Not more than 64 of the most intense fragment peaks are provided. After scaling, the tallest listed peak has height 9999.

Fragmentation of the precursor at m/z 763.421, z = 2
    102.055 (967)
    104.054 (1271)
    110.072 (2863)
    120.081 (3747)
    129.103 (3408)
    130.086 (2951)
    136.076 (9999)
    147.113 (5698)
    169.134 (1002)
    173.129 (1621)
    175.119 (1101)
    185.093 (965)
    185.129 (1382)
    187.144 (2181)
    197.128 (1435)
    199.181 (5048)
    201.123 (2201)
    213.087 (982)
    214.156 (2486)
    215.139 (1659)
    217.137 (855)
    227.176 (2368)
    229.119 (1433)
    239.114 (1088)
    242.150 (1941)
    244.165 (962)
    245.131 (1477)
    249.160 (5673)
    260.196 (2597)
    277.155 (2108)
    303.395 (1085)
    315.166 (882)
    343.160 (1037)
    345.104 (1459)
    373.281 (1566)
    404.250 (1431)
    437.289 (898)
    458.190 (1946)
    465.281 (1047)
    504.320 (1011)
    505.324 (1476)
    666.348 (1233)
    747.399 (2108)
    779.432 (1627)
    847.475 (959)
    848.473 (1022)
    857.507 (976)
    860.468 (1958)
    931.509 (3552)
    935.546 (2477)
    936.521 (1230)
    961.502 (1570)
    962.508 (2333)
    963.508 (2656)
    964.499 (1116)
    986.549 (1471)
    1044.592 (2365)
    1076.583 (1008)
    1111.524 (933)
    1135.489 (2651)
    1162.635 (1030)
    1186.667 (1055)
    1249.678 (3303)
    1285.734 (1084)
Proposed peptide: IYSGGLGVLAGDYLK, near certain, 99%
Mods: none; Molecular formula: C71H112N16O21; Calculated monoisotopic mass: 1524.8188 Da; Matched intensity: 36%; Neutral mass: 1524.827 Da
Peak identities: 129.103 -> y1-H2O, 130.086 -> y1-NH3, 136.076 -> immonium Y, 147.113 -> y1, 249.160 -> a2, 260.196 -> y2, 277.155 -> b2, 315.166 -> internal SGGL, 666.348 -> y6, 747.399 -> b8, 779.432 -> y7, 931.509 -> b10, 1162.635 -> y12, 1249.678 -> y13
Apparently also in the isolation window: QIVTVEGGLSVISPK (2+, m/z 763.95): 242.150 -> b2, 244.165 -> y2, 857.507 -> y9, 986.549 -> y10, 1186.667 -> y12, 1285.734 -> y13

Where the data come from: The proteins underwent trypsin digestion. MS/MS fragmentation: HCD.